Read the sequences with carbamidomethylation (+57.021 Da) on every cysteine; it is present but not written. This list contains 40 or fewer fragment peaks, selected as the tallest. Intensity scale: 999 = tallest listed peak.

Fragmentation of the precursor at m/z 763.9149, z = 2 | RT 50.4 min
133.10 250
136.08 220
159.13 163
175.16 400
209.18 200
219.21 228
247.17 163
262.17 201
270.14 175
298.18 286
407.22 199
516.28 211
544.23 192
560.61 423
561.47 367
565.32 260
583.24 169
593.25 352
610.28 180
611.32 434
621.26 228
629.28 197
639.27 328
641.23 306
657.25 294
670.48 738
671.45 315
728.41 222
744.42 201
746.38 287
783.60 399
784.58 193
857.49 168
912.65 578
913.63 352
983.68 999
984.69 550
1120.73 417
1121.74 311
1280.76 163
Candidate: VFCHAELPTLLAR (almost certain)
PTMs: only the fixed ones
Formula: C69H111N19O18S
Error: +5.1 ppm
Intensity explained: 57%
Backbone bonds with an ion: 7 of 12
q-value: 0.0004
Source protein: Protein-serine/threonine kinase (TB927.1.1000, Q4GZB8)
Neutral mass: 1525.815 Da
Order not shown by the fragments: V1-F2, P8-A12
Peak labels:
983.68 y(9)
670.48 y(6)
912.65 y(8)
984.69 y(9) 13C
1120.73 y(10)
175.16 y(1)
783.60 y(7)
913.63 y(8) 13C
671.45 y(6) 13C
1121.74 y(10) 13C
641.23 y(11)^2 or b(11)^2
219.21 a(2)
516.28 a(4)
744.42 b(6)
407.22 b(3)
784.58 y(7) 13C
544.23 b(4)
857.49 b(7)
247.17 b(2)
1280.76 y(11)

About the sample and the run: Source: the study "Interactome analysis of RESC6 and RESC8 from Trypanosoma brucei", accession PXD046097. The sample analysed here came from Trypanosoma brucei. The sample: strain: procyclic form 29-13; material: mitochondrial extract; extract: streptavidin pulldown of biotinylated proteins; genotype: RESC8-TurboID, RESC14 RNAi. Enzymatic digestion was performed using trypsin. Instrument used: Orbitrap Fusion Lumos. Fragmentation used: HCD. Fragment m/z values are accurate only to about 0.5.